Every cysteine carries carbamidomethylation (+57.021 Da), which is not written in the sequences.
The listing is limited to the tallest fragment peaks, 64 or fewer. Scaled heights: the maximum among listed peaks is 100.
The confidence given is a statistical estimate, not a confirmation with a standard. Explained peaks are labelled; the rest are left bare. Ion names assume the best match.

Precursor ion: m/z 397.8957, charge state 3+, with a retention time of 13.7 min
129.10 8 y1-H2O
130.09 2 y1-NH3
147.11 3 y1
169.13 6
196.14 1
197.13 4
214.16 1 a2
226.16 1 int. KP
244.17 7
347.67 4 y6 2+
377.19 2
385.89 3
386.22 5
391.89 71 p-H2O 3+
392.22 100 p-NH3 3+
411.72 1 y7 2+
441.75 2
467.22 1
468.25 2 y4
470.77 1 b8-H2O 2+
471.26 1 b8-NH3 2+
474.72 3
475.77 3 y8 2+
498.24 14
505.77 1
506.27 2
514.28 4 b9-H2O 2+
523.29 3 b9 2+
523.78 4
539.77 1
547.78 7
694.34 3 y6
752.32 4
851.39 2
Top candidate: QIKKPESFSK
ID confidence: 0.99
Could also be: none
Mods: none | Mass error: -0.5 ppm | Measured neutral mass: 1190.665 Da | Residues whose order the peaks leave open: Q1-I2, P5-E6, S7-S9

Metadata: Experimental condition: run type: standard. Ions fragmented via HCD. These are synthetic peptides, not a digest.